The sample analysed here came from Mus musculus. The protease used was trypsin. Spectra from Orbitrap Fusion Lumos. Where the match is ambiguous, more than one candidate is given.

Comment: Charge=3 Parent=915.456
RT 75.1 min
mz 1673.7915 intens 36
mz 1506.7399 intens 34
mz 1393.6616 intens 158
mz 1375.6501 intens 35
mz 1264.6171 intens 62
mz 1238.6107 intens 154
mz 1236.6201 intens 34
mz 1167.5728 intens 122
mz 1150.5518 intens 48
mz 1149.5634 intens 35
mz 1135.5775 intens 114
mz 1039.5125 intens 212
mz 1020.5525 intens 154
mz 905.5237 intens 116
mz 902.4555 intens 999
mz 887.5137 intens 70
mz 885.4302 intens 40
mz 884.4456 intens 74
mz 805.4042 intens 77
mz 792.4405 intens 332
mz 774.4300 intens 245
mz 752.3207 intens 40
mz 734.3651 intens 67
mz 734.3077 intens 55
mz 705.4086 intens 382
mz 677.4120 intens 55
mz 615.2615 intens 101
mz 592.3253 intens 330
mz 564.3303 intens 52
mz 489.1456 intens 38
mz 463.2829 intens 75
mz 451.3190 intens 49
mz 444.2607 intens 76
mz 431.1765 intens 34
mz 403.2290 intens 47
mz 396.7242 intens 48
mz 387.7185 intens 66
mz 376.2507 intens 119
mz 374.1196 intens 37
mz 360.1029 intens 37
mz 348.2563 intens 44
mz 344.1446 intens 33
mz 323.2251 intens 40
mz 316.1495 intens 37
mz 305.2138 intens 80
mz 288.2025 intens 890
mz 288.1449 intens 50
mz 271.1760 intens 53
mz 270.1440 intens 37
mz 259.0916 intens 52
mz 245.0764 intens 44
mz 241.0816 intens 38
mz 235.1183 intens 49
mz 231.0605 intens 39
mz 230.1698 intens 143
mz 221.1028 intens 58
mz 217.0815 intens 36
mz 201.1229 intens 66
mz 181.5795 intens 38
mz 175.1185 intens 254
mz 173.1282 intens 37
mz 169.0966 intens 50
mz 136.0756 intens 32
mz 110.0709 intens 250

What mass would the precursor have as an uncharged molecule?
From (m/z − 1.00728) × 3 we get 2743.346 Da.

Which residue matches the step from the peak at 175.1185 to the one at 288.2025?
That is a gap of 113.0840, so it matches leucine or isoleucine (L/I) (residue mass 113.0841).

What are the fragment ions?
imm H: 110.0709
internal-PA: 169.0966
internal-IS-CO: 173.1282
y(1)+: 175.1185
internal-IS: 201.1229
internal-SE: 217.0815
internal-DD: 231.0605
internal-HP: 235.1183
internal-EE-H2O: 241.0816
internal-DE: 245.0764
internal-EE: 259.0916
internal-PAT: 270.1440
y(2)-NH3+: 271.1760
y(2)+: 288.2025
whole tag: 305.2138
internal-SID: 316.1495
internal-IDD: 344.1446
a(1)+: 348.2563
internal-DDE: 360.1029
internal-DEE: 374.1196
b(1)+: 376.2507
y(3)+: 403.2290
internal-SIDD: 431.1765
b(2)+: 463.2829
internal-DDEE: 489.1456
a(3)+: 564.3303
b(3)+: 592.3253
internal-PATTED: 615.2615
a(4)+: 677.4120
b(4)+: 705.4086
y(6)+: 734.3651
b(5)-H2O+: 774.4300
b(5)+: 792.4405
y(7)+: 805.4042
y(8)-H2O+: 884.4456
y(8)-NH3+: 885.4302
b(6)-H2O+: 887.5137
y(8)+: 902.4555
b(6)+: 905.5237
b(7)+: 1020.5525
y(9)+: 1039.5125
b(8)+: 1135.5775
y(10)-H2O+: 1149.5634
y(10)-NH3+: 1150.5518
y(10)+: 1167.5728
a(9)+: 1236.6201
y(11)+: 1238.6107
b(9)+: 1264.6171
b(10)-H2O+: 1375.6501
b(10)+: 1393.6616
b(11)+: 1506.7399

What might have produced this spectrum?
(tmtpro)-ASEISIDDEELAQHPATTEDIR
Reliability: near certain, 99%

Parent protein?
pre-rRNA 2'-O-ribose RNA methyltransferase FTSJ3 (Ftsj3, Q9DBE9), residues 270 to 291.

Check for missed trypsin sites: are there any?
No missed sites.

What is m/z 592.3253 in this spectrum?
The ion b(3)+ accounts for m/z 592.3253: the first 3 residues (ASE), charge 1+.